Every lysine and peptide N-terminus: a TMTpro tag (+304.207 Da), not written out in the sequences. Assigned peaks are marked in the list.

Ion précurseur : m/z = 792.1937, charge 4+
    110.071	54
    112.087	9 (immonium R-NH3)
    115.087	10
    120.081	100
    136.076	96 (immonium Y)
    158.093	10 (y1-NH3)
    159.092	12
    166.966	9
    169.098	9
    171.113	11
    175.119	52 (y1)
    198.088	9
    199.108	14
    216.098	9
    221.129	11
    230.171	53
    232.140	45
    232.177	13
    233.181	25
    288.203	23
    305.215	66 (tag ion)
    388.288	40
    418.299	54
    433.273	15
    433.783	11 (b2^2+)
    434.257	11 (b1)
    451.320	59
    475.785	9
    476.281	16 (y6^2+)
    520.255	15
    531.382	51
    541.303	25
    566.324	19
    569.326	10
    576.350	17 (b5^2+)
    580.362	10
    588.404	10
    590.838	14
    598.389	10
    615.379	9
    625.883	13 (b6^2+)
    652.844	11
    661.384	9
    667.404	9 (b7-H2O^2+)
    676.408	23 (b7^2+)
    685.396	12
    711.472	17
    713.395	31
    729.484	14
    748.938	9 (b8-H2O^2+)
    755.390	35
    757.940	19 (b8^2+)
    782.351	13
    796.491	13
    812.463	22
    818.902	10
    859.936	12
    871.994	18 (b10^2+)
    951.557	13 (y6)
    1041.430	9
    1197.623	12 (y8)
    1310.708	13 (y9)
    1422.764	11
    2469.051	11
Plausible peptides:
1) EKVGEVTYVELLMDAEGKSR (secure, 99%)
PTMs: only the fixed ones; Elemental formula: C121[13C]21H236N28[15N]6O43S; Calculated mass: 3164.7573 Da; Precursor mass error: -3.7 ppm; Intensity explained: 30%; Bonds covered: 11 of 19; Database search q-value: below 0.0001; Measured neutral mass: 3164.746 Da; Order not shown by the fragments: V3-E5, V9-E10, M13-D14, A15-S19

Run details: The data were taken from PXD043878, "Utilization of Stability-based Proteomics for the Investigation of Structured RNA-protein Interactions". The sample was sourced from Homo sapiens. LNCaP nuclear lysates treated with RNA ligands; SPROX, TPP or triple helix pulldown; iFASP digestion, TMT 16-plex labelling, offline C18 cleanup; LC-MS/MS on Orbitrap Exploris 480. The sample: strain: LNCaP; material: nuclear lysate. Proteolytic enzyme: trypsin. Which instrument and fragmentation? Orbitrap Exploris 480 and HCD.